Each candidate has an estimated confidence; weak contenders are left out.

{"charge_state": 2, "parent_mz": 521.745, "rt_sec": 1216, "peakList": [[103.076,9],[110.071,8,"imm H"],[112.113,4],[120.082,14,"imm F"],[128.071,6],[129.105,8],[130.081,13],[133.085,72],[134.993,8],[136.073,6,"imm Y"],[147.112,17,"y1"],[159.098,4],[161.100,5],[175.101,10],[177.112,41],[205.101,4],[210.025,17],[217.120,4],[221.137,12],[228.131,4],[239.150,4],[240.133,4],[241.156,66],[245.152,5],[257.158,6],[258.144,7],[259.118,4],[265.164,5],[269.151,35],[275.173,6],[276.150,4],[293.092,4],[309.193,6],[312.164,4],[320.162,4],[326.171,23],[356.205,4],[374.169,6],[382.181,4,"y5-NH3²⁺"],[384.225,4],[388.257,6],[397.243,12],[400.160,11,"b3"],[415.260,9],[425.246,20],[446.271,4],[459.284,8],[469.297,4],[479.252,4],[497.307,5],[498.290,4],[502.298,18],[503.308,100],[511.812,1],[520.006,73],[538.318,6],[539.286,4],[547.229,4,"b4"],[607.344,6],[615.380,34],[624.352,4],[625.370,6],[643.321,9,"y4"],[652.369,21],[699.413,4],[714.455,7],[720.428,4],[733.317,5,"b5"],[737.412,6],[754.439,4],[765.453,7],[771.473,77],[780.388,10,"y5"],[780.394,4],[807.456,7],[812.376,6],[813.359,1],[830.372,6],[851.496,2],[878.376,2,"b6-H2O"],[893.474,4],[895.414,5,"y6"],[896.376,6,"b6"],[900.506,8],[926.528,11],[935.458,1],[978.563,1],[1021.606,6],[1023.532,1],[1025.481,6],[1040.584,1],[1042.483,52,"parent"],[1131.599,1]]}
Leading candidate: FDHFWYK
Conf.: very likely
Could also be: n/a
Elemental formula: C54H63N11O11
Monoisotopic mass: 1041.4709 Da
Share of listed intensity explained: 14%
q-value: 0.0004
Observed mass: 1041.475 Da
Order not fixed by the main ion series: none

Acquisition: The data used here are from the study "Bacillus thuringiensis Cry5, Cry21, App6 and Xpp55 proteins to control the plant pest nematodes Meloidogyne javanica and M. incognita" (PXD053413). In terms of species, the sample is from Bacillus thuringiensis. The study tested the toxicity of Bacillus thuringiensis crystal proteins (Cry5, Cry21, App6, Xpp55) against the root-knot nematodes Meloidogyne javanica and M. incognita, in vitro and in planta with wild Bt strains. A single proteomic run was acquired, probably to identify the crystal proteins of a Bt strain. The protease used was trypsin. The instrument used was TripleTOF 6600.